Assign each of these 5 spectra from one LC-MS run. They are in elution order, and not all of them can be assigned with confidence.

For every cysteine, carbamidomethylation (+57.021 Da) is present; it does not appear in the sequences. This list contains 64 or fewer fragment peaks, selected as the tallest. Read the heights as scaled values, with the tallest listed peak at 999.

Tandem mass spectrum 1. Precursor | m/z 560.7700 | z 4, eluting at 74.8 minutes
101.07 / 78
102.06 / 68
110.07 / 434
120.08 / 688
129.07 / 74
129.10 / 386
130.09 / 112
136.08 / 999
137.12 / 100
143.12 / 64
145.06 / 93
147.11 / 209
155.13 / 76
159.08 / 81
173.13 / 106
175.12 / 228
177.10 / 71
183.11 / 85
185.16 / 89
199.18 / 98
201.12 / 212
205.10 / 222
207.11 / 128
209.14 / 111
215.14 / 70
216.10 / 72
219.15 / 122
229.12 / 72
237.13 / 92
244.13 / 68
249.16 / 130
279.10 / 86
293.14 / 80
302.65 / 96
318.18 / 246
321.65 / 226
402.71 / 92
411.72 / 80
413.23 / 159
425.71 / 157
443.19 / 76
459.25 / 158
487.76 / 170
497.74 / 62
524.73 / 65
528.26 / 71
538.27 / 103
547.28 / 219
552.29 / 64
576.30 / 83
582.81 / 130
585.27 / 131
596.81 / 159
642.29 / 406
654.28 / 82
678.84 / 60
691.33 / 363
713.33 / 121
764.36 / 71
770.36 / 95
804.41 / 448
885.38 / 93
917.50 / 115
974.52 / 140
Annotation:
136.08,immonium Y
120.08,immonium F
110.07,immonium H
642.29,y6
175.12,y1
321.65,y6++
547.28,b10++
413.23,y3
596.81,b11++
425.71,b7++
585.27,y5
207.11,y3++
219.15,a2
713.33,y7
209.14,internal HV-CO
538.27,b10-H2O++
770.36,y8
145.06,internal SG
885.38,y9
237.13,internal HV
279.10,internal YN(+0.98)
293.14,y5++
101.07,internal GA-CO
443.19,y9++
129.07,internal GA
764.36,b14++
215.14,internal TL
244.13,internal VSG
524.73,y10++
Assignment: VFHDTLHVSGVYN(+0.98)GAGGDTHR
Confidence in the match: almost certain, 99%
Elemental formula: C97H142N30O32
Bonds covered: 10 of 20
Protein's organism: Homo sapiens

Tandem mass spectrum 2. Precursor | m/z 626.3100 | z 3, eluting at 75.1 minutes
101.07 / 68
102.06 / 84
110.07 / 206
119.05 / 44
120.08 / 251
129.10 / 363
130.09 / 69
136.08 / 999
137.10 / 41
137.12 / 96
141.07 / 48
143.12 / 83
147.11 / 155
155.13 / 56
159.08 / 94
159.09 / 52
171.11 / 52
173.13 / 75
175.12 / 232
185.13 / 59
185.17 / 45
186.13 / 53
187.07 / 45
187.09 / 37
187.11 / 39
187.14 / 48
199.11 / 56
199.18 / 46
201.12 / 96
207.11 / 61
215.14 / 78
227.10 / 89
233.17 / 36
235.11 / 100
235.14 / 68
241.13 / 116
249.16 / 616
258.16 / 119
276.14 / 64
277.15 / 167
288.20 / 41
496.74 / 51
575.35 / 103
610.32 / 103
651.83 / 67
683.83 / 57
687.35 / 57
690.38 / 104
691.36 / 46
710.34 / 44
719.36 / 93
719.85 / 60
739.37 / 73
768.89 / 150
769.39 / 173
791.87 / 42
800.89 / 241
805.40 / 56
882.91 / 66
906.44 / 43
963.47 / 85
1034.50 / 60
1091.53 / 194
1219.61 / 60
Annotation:
136.08,immonium Y
249.16,a2
800.89,y15++
175.12,y1
1091.53,y11
769.39,y15-CH4SO++ 13C
277.15,b2
768.89,y15-CH4SO++
690.38,y6
575.35,y5
610.32,y12++
235.11,internal YA
159.08,internal GT
719.36,y14++
963.47,y9
215.14,internal TL
651.83,y13-CH4SO++
276.14,internal M(+15.99)K
207.11,internal YA-CO
1219.61,y12
1034.50,y10
683.83,y13++
687.35,y14-CH4SO++
805.40,y7
141.07,internal GT-H2O
187.14,internal TL-CO
710.34,y14-H2O++
906.44,y8
791.87,y15-H2O++
Assignment: LYYAM(+15.99)KGAGTDDSTLVR
Confidence in the match: almost certain, 99%
Elemental formula: C81H129N21O28S
Bonds covered: 12 of 16
Protein's organism: Homo sapiens

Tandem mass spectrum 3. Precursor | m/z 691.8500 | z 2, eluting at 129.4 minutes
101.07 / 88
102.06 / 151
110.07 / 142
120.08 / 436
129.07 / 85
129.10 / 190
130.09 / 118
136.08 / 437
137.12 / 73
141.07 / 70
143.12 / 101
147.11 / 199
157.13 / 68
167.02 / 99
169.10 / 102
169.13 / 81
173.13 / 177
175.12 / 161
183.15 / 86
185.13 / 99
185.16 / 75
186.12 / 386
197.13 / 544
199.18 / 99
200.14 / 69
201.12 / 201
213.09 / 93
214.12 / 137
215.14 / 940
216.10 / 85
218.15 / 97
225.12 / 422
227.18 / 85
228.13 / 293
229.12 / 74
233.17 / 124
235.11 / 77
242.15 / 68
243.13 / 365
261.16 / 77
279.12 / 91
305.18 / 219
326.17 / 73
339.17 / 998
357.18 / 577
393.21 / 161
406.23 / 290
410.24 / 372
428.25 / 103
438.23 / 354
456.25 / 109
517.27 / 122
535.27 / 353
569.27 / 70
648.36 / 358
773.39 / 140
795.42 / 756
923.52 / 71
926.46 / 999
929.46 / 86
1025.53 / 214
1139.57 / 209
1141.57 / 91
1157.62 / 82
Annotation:
926.46,y8
339.17,b3-H2O
215.14,a2
795.42,y7
357.18,b3
120.08,immonium F
225.12,b2-H2O
186.12,internal NV-CO
243.13,b2
648.36,y6
438.23,b4-H2O
535.27,y5
228.13,internal LN
406.23,y4
305.18,y3
1025.53,y9
1139.57,y10
201.12,y2-NH3
147.11,y1
129.10,y1-H2O
102.06,a1
214.12,internal NV
233.17,internal FI-CO
130.09,y1-NH3
456.25,b4
428.25,a4
218.15,y2
279.12,internal MF
261.16,internal FI
569.27,b5-H2O
200.14,y2-H2O
Assignment: ELNVMFIETSAK at M+1
Confidence in the match: highly likely, 90%
Elemental formula: C61H100N14O20S
Bonds covered: 10 of 11
Protein's organism: Homo sapiens

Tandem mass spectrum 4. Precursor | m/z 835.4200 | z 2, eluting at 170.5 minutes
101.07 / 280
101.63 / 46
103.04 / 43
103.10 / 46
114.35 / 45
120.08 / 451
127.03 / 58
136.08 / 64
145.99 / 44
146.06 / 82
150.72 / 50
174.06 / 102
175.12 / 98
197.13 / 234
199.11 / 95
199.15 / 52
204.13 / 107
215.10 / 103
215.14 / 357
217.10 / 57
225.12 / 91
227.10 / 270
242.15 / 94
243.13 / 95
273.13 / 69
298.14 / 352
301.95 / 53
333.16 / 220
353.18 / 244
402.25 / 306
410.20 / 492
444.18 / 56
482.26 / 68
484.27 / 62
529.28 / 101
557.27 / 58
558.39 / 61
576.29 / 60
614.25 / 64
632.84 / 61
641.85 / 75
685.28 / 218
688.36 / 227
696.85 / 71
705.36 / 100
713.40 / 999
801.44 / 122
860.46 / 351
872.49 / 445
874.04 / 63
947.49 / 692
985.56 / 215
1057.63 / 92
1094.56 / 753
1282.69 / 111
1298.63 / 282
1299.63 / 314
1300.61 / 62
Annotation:
713.40,y6
1094.56,y9
947.49,y8
410.20,b4-H2O
120.08,immonium F
215.14,a2
860.46,y7
1299.63,y11 13C
402.25,y3
1298.63,y11
101.07,immonium Q
353.18,b3-H2O
197.13,internal PV
333.16,internal QGF
215.10,internal VD
175.12,y1
243.13,b2
242.15,internal IQ
225.12,b2-H2O
557.27,b5-H2O
Assignment: EIQGFFSFPVDNLR at M+1
Confidence in the match: highly likely, 90%
Elemental formula: C78H113N19O22
Bonds covered: 8 of 13
Protein's organism: Homo sapiens

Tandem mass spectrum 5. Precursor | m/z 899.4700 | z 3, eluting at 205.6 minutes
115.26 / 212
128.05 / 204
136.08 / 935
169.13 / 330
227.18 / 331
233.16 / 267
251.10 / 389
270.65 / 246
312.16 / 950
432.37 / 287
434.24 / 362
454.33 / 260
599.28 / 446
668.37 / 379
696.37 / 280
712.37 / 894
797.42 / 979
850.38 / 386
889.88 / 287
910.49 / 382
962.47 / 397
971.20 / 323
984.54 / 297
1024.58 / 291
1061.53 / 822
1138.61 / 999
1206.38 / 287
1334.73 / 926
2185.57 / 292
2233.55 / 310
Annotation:
1138.61,y9
797.42,y6
312.16,internal PVD
136.08,immonium Y
1334.73,y11
712.37,internal PDCIII
1061.53,b9
962.47,b8
251.10,b2
910.49,y7
434.24,y3
227.18,internal II
696.37,y5
Assignment: YSPDCIIIVVSNPVDILTYVTWK at M+1
Confidence in the match: about even, 50%
Not ruled out: YSPDCIIIVVSN(+0.98)PVDILTYVTWK (about even, 40%)
Protein's organism: Homo sapiens

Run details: Derived from Homo sapiens. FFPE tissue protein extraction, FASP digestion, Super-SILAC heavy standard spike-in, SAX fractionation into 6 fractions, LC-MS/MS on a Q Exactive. Sample conditions: material: prostate tissue, FFPE radical prostatectomy; method: Super-SILAC spike-in standard, Q Exactive; extract: whole cell protein extract, FASP digest, SAX fractionation. Peptides were produced with trypsin as the protease. Fragmentation used: HCD.